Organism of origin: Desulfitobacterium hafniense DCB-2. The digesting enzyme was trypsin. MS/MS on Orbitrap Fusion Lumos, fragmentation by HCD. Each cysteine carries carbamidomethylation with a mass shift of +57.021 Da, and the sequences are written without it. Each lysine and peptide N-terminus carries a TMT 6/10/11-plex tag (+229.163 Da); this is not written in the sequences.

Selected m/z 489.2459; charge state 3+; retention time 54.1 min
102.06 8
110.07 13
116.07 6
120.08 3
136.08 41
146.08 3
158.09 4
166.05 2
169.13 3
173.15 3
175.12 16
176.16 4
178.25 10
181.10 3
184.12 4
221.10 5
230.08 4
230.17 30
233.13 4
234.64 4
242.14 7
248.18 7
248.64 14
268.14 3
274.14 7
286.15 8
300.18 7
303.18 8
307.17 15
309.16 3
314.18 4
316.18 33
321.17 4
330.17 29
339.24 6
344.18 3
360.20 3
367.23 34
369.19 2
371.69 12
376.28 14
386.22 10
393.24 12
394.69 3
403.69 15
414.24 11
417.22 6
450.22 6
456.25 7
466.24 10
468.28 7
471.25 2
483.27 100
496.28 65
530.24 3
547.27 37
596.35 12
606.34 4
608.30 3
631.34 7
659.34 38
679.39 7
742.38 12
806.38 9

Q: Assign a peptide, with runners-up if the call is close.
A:
1. HEYM(+15.99)IPM(+15.99)QR (confidence 0.99)

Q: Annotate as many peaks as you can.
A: 483.27: y4-CH4SO, 496.28: b2, 136.08: Imm-Y, 659.34: b3, 547.27: y4, 367.23: b1, 230.17: intact tag, 330.17: b3++, 175.12: y1, 403.69: b4++, 248.64: b2++, 110.07: Imm-H, 742.38: b4-CH4SO, 596.35: y5-CH4SO, 386.22: y3-CH4SO, 806.38: b4, 286.15: y2-NH3, 303.18: y2, 102.06: Imm-E, 274.14: y4++, 242.14: y4-CH4SO++, 631.34: a3, 468.28: a2, 339.24: a1, 450.22: y3, 321.17: b3-H2O++, 158.09: y1-NH3, 184.12: b1++, 530.24: y4-NH3, 394.69: b4-H2O++

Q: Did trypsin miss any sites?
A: It has none.

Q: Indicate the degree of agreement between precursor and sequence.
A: m/z calculated: 489.2425. Resulting error: +7.0 ppm.

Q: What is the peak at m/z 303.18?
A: The signal at m/z 303.18 is annotated y2: the last 2 residues (QR), charge 1+.

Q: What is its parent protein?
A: Uncharacterized protein (Dhaf_4011, B8FT05), residues 161 to 169.